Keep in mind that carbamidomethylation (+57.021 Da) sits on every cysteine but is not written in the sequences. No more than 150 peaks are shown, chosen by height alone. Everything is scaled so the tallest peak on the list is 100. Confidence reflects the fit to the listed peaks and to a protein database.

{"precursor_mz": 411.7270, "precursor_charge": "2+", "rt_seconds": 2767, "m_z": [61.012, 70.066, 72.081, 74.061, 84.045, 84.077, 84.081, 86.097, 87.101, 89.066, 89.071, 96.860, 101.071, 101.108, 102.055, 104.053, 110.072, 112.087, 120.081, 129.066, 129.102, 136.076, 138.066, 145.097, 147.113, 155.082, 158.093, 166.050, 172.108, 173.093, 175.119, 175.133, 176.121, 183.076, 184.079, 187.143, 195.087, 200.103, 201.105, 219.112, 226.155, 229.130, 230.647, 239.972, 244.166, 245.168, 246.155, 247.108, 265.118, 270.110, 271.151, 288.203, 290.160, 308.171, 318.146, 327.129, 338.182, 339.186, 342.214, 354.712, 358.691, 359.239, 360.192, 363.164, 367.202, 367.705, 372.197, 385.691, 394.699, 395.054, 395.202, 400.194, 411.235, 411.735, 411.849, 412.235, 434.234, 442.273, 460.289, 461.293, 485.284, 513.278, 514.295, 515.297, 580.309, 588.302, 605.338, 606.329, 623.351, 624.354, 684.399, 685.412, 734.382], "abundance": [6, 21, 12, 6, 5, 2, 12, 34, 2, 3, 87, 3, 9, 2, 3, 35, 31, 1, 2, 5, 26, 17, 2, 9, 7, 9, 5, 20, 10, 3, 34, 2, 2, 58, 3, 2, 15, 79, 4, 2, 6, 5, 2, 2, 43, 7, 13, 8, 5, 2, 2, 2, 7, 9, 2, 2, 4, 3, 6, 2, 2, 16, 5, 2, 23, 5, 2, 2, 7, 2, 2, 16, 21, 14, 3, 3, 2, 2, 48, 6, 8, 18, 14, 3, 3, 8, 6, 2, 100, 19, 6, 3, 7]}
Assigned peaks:
m/z 175.12: y1
m/z 246.16: y2
m/z 359.24: y3
m/z 460.29: y4
m/z 230.65: y4^2
m/z 623.35: y5
m/z 200.10: b2
m/z 363.16: b3
m/z 158.09: y1-NH3
m/z 229.13: y2-NH3
m/z 342.21: y3-NH3
m/z 442.27: y4-H2O
m/z 605.34: y5-H2O
m/z 606.33: y5-NH3
m/z 734.38: y6-NH3
m/z 367.20: y6-H2O^2
m/z 183.08: b2-NH3
m/z 172.11: a2
m/z 247.11: int(YT-H2O)
m/z 265.12: int(YT)
m/z 74.06: imm T
m/z 84.05: imm Q-NH3
m/z 86.10: imm L/I
m/z 101.07: imm Q
m/z 112.09: imm R-NH3
m/z 136.08: imm Y
m/z 87.10: imm L/I+i
m/z 176.12: y1+i
m/z 184.08: b2-NH3+i
m/z 201.11: b2+i
m/z 367.71: y6-H2O^2+i
m/z 461.29: y4+i
m/z 624.35: y5+i
Peptide: AQYTLAR - 0.99
Molecular formula: C36H59N11O11
Theoretical neutral mass: 821.4396 Da
Mass error: -0.1 ppm
Backbone bonds with an ion: 5 of 6
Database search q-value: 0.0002
Protein match: Pyoverdine export membrane fusion protein PvdR (pvdR, Q9I191)
Position in protein: 120-126
Precursor neutral mass: 821.439 Da
Stretches of unproven order: A1-Q2

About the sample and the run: The origin of the sample is Pseudomonas aeruginosa PAO1. Conditions of this sample: strain: PAO1; material: cell lysate; medium: iron-starvation medium. The proteins were cleaved with trypsin. Run on Q Exactive.